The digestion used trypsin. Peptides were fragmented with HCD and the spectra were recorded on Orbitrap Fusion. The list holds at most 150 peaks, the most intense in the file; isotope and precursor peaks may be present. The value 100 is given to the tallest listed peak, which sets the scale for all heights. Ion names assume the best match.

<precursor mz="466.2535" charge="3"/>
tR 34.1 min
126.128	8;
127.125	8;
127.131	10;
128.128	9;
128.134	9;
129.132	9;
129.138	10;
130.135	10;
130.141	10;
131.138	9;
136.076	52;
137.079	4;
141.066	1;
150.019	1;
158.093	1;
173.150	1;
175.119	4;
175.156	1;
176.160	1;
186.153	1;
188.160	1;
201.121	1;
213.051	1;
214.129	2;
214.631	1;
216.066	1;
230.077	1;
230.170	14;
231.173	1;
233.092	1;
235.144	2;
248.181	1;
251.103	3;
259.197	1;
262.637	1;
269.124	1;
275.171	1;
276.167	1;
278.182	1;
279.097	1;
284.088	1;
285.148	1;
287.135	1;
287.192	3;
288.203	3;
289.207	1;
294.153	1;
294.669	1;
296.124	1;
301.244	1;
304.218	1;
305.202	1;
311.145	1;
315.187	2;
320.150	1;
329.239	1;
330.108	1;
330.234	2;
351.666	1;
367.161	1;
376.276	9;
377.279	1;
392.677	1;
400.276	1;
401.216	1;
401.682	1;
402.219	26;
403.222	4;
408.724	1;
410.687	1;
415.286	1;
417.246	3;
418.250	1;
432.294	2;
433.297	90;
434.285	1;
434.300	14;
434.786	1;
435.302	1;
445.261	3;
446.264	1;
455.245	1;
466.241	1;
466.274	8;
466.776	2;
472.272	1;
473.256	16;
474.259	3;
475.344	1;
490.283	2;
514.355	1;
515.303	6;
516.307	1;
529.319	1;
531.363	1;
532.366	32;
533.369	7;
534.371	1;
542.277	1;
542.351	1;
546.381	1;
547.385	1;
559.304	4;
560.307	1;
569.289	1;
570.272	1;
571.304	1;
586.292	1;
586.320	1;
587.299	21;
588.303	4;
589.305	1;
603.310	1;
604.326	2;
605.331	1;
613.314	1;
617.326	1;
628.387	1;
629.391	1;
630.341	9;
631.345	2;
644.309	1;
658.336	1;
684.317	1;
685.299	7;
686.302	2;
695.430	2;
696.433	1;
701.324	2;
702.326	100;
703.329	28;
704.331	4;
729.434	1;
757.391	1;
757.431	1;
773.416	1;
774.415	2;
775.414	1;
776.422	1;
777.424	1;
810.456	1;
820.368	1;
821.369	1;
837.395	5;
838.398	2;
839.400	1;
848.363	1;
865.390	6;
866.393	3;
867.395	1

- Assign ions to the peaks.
  376.276: y1 +K[+229.1629] | 433.297: y2 +G | 532.366: y3 +V | 695.430: y4 +Y | 810.456: y5 +D | 287.192: b1 +[+229.1629]-G | 402.219: b2 +D | 473.256: b3 +A | 587.299: b4 +N | 702.326: b5 +D | 865.390: b6 +Y | 415.286: y2-H2O | 514.355: y3-H2O | 455.245: b3-H2O | 569.289: b4-H2O | 570.272: b4-NH3 | 684.317: b5-H2O | 685.299: b5-NH3 | 848.363: b6-NH3 | 259.197: a1 | 445.261: a3 | 559.304: a4 | 837.395: a6 | 230.077: ND internal | 251.103: DY-CO internal | 279.097: DY internal | 136.076: Imm-Y | 230.170: tag ion | 126.128: tag reporter | 127.125: tag reporter | 127.131: tag reporter | 128.128: tag reporter | 128.134: tag reporter | 129.132: tag reporter | 129.138: tag reporter | 130.135: tag reporter | 130.141: tag reporter | 131.138: tag reporter | 137.079: Imm-Y M+1 | 231.173: tag ion M+1 | 377.279: y1 M+1 | 403.222: b2 M+1 | 434.300: y2 M+1 | 435.302: y2 M+2 | 446.264: a3 M+1 | 474.259: b3 M+1 | 533.369: y3 M+1 | 534.371: y3 M+2 | 560.307: a4 M+1 | 588.303: b4 M+1 | 589.305: b4 M+2 | 686.302: b5-NH3 M+1 | 696.433: y4 M+1 | 703.329: b5 M+1 | 704.331: b5 M+2 | 838.398: a6 M+1 | 839.400: a6 M+2 | 866.393: b6 M+1 | 867.395: b6 M+2

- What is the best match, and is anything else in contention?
  [+229.1629]-GDANDYVGK[+229.1629] (prob. 0.99)

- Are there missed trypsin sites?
  No missed sites.

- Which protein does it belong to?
  Glutamate synthase [NADH] (Glts, M9NFH8), residues 1396 to 1404; number of other genes with the same peptide: 1.

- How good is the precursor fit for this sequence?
  With a calculated m/z of 466.2539, the error comes to -0.9 ppm.

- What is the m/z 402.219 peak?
  m/z 402.219 represents b2, namely the first 2 residues (GD), charge 1+.